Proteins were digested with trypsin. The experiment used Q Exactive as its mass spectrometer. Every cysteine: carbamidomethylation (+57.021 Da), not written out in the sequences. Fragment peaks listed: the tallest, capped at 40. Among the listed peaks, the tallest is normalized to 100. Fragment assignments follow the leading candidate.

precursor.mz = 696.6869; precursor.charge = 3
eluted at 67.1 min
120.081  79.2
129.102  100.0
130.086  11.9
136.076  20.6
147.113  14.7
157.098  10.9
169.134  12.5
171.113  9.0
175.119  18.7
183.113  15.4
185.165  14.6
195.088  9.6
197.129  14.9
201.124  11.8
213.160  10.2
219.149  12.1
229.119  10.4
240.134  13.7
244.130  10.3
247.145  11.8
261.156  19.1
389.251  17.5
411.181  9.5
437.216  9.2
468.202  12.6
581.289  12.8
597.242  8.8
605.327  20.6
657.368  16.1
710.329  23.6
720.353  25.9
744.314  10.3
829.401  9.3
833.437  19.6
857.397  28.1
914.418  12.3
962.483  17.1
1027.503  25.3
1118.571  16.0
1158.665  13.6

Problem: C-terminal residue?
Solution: Lysine (K).

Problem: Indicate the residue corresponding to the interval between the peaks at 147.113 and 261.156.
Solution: Delta = 114.043; match: asparagine (N) (residue mass 114.043).

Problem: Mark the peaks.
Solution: {"147.113": "y1 +K", "261.156": "y2 +N", "389.251": "y3 +K", "605.327": "y5 +SE", "720.353": "y6 +D", "833.437": "y7 +L", "962.483": "y8 +E", "1118.571": "y10 +GV", "411.181": "b3 +ICH", "468.202": "b4 +G", "581.289": "b5 +L", "710.329": "b6 +E", "857.397": "b7 +F", "1027.503": "b9 +LG", "129.102": "y1-H2O", "130.086": "y1-NH3", "244.130": "y2-NH3", "829.401": "a7", "157.098": "internal-GV", "171.113": "internal-GL", "195.088": "internal-HG", "201.124": "internal-VE-CO", "229.119": "internal-VE", "437.216": "internal-HGLE", "120.081": "immonium F"}

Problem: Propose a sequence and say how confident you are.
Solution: ICHGLEFLGVELDSEKNK 0.99

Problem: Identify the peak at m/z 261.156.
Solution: The peak at m/z 261.156 is assigned to y2, which represents the last 2 residues (NK), charge 1+.